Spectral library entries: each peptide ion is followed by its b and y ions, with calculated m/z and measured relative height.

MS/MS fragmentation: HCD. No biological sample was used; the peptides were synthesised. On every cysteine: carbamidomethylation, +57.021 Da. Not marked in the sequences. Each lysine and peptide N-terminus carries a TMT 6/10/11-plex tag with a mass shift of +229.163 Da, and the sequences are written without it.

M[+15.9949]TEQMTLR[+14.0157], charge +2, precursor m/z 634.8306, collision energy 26
189.13/999 [y(1)]
377.21/360 [b(1)]
607.30/390 [b(3)]
662.37/270 [y(5)]
735.35/200 [b(4)]
791.41/310 [y(6)]
892.46/420 [y(7)]
967.44/250 [b(6)]
1080.53/470 [b(7)]

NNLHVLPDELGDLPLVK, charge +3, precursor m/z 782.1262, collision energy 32
343.24/200 [y(4)(2+)]
354.70/689 [b(4)(2+)]
376.28/310 [y(1)]
399.79/20 [y(5)(2+)]
404.24/500 [b(5)(2+)]
458.26/50 [b(2)]
460.78/230 [b(6)(2+)]
475.34/260 [y(2)]
509.31/10 [b(7)(2+)]
566.82/100 [b(8)(2+)]
571.34/190 [b(3)]
588.43/110 [y(3)]
631.34/200 [b(9)(2+)]
685.48/999 [y(4)]
687.88/70 [b(10)(2+)]
708.40/220 [b(4)]
712.91/30 [y(11)(2+)]
716.39/40 [b(11)(2+)]
769.46/10 [y(12)(2+)]
773.91/390 [b(12)(2+)]
798.57/110 [y(5)]
807.47/250 [b(5)]
830.45/60 [b(13)(2+)]
913.59/40 [y(6)]
920.55/310 [b(6)]
970.61/120 [y(7)]
1083.70/30 [y(8)]
1212.74/10 [y(9)]
1424.82/60 [y(11)]
1546.81/20 [b(12)]
1659.89/10 [b(13)]

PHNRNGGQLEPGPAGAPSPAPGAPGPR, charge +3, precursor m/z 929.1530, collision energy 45
175.12/320 [y(1)]
272.17/90 [y(2)]
326.18/320 [y(7)(2+)]
426.25/460 [y(4)]
464.28/200 [b(2)]
481.76/180 [b(7)(2+)]
545.79/480 [b(8)(2+)]
554.30/130 [y(6)]
578.32/140 [b(3)]
651.36/490 [y(7)]
666.85/290 [b(10)(2+)]
715.38/100 [b(11)(2+)]
722.39/80 [y(8)]
743.89/180 [b(12)(2+)]
819.45/509 [y(9)]
856.44/90 [b(15)(2+)]
906.48/240 [y(10)]
962.51/140 [b(7)]
1003.53/999 [y(11)]
1074.57/170 [y(12)]
1131.59/320 [y(13)]
1202.63/120 [y(14)]
1203.65/90 [b(9)]
1299.68/180 [y(15)]
1332.70/150 [b(10)]
1453.75/260 [y(17)]

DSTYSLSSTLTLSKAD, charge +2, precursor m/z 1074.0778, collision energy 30
345.20/360 [b(1)]
432.23/140 [b(2)]
533.28/290 [b(3)]
562.34/250 [y(3)]
649.37/539 [y(4)]
696.34/380 [b(4)]
762.46/280 [y(5)]
783.37/310 [b(5)]
863.50/410 [y(6)]
896.46/380 [b(6)]
972.04/699 [b(14)(2+)]
976.59/150 [y(7)]
983.49/250 [b(7)]
1007.56/999 [b(15)(2+)]
1070.52/100 [b(8)]
1077.64/200 [y(8)]
1164.67/270 [y(9)]
1171.57/110 [b(9)]
1251.70/519 [y(10)]
1284.65/170 [b(10)]
1364.78/140 [y(11)]
1385.70/180 [b(11)]
1451.82/190 [y(12)]
1498.78/60 [b(12)]
1614.88/90 [y(13)]

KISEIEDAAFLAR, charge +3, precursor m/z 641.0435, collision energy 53
175.12/999 [y(1)]
246.16/200 [y(2)]
294.22/310 [b(1)(2+)]
350.76/140 [b(2)(2+)]
359.24/130 [y(3)]
394.28/240 [b(3)(2+)]
458.80/619 [b(4)(2+)]
506.31/60 [y(4)]
515.34/120 [b(5)(2+)]
577.35/70 [y(5)]
579.86/150 [b(6)(2+)]
587.43/160 [b(1)]
637.37/639 [b(7)(2+)]
648.38/320 [y(6)]
672.89/30 [b(8)(2+)]
700.51/20 [b(2)]
763.41/40 [y(7)]
787.54/20 [b(3)]
892.45/20 [y(8)]
916.59/40 [b(4)]
1005.54/20 [y(9)]
1273.74/30 [b(7)]